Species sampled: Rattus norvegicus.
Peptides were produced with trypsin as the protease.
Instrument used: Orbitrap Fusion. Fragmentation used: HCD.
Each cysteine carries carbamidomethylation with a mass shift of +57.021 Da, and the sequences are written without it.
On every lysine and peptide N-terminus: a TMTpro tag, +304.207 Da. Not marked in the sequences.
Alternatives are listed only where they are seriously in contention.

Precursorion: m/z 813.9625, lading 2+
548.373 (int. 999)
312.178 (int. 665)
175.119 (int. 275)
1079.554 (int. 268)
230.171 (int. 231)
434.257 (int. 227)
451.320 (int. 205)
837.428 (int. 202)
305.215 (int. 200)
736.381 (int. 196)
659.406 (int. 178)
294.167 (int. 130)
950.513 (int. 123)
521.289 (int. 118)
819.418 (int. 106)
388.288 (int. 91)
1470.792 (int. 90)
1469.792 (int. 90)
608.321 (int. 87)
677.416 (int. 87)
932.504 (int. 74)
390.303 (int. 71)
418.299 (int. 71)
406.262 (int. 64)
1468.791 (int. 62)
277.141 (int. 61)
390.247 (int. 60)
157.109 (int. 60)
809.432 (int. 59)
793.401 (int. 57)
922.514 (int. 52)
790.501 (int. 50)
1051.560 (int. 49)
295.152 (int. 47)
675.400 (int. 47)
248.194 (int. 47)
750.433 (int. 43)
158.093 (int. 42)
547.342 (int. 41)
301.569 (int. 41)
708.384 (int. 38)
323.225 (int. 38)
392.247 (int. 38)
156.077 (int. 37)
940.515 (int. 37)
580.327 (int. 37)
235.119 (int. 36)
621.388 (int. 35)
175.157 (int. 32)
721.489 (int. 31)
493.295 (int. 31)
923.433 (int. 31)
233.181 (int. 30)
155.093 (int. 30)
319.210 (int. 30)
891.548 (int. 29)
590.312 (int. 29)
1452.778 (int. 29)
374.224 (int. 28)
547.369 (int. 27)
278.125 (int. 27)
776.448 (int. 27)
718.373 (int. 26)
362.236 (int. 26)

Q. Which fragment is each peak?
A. y1 +K (451.320), y2 +P (548.373), y3 +E (677.416), y4 +I (790.501), y5 +T (891.548), b1 +E (434.257), b2 +S (521.289), b3 +S (608.321), b4 +Q (736.381), b5 +T (837.428), b6 +I (950.513), b7 +E (1079.554), y3-H2O (659.406), b3-H2O (590.312), b4-H2O (718.373), b5-H2O (819.418), b6-H2O (932.504), a1 (406.262), a2 (493.295), a3 (580.327), a4 (708.384), a5 (809.432), a6 (922.514), a7 (1051.560), intact tag (305.215)

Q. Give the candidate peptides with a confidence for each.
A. ESSQTIEPK
Match confidence: high

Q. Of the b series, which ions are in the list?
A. b1, b2, b3, b4, b5, b6 and b7.

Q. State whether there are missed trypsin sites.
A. No, none.

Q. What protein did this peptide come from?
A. Synaptojanin-1 (Synj1, Q62910), residues 1095 to 1103.